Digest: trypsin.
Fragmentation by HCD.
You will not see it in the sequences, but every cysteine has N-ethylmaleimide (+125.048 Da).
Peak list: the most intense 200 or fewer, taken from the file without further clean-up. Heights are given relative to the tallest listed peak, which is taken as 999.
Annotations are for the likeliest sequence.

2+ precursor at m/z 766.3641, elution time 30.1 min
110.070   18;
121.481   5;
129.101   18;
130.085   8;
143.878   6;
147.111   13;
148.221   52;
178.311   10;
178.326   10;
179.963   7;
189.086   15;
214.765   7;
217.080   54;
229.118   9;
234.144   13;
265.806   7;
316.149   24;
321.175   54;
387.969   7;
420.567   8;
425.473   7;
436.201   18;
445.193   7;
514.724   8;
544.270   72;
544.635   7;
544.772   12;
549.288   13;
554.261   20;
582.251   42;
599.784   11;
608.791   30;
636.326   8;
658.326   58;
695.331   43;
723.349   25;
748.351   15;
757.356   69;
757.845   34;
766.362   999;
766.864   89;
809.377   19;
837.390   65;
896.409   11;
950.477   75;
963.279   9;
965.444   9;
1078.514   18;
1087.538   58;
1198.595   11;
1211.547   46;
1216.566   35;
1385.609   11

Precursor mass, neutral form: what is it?
1530.714 Da, i.e. (m/z − 1.00728) × 2.

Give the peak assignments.
110.070  immonium H
129.101  y(1)-18
130.085  y(1)-17
147.111  y(1)
189.086  a(2)
217.080  b(2)
229.118  internal EV
234.144  y(2)
316.149  b(3)
321.175  y(3)
436.201  y(4)
445.193  b(4)
544.270  y(10)^2+
544.772  y(10)^2+ iso1
549.288  y(5)
582.251  b(5)
599.784  y(11)-18^2+
608.791  y(11)^2+
658.326  y(12)^2+
695.331  b(6)
723.349  y(7)
757.356  parent-18^2+
757.845  parent-17^2+
766.362  parent^2+
766.864  parent^2+ iso1
809.377  b(7)
837.390  y(8)
896.409  b(8)
950.477  y(9)
1078.514  b(10)-18
1087.538  y(10)
1211.547  b(11)
1216.566  y(11)
1385.609  b(13)

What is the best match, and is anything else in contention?
SEVEHLNSSLDSSK 99%